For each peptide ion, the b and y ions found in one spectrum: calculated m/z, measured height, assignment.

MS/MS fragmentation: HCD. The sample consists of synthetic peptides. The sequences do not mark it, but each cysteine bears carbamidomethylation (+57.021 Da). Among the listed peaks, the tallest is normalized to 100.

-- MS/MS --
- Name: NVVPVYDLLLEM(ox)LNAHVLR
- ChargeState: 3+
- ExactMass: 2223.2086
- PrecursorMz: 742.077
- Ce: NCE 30
Mass, Rel. Int. [%], Ion
175.119, 8.01, y1
214.119, 100.00, b2
288.203, 10.74, y2
313.187, 42.60, b3
387.271, 9.57, y3
524.330, 13.95, y4
595.367, 10.72, y5
606.332, 3.91, y10 2+
662.874, 5.97, y11 2+
709.410, 14.06, y6
719.416, 4.87, y12 2+
776.929, 6.65, y13 2+
822.494, 11.36, y7
858.461, 18.55, y14 2+
907.995, 7.15, y15 2+
956.522, 53.22, y16 2+
969.530, 12.02, y8
1006.056, 11.41, y17 2+
1098.572, 23.16, y9
1211.656, 22.80, y10
1324.741, 11.76, y11
1437.825, 4.09, y12

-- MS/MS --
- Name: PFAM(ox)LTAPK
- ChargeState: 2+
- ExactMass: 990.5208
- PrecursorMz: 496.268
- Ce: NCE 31
Mass, Rel. Int. [%], Ion
147.113, 15.37, y1
244.166, 100.00, y2
245.128, 54.83, b2
315.203, 24.12, y3
316.166, 18.64, b3
338.689, 0.92, y6 2+
374.207, 1.35, y7 2+
416.250, 12.81, y4
447.741, 9.60, y8 2+
463.201, 16.10, b4
529.334, 13.31, y5
576.285, 10.52, b5
676.370, 20.20, y6
677.333, 8.79, b6
747.407, 89.45, y7
894.475, 59.62, y8

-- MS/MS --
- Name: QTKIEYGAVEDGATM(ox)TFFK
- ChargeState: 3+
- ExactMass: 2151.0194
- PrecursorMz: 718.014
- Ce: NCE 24
Mass, Rel. Int. [%], Ion
147.113, 44.29, y1
294.181, 22.39, y2
395.694, 7.92, y6 2+
441.250, 9.09, y3
446.232, 58.15, b8 2+
495.766, 39.99, b9 2+
542.297, 19.56, y4
560.288, 21.75, b10 2+
617.801, 38.50, b11 2+
631.292, 7.81, y11 2+
646.312, 11.83, b12 2+
689.333, 29.22, y5
790.380, 66.89, y6
820.420, 32.93, b7
861.417, 32.64, y7
891.457, 94.48, b8
918.439, 100.00, y8
990.525, 31.10, b9
1033.466, 98.39, y9
1119.568, 12.33, b10
1162.509, 77.20, y10
1234.595, 18.49, b11
1261.577, 9.28, y11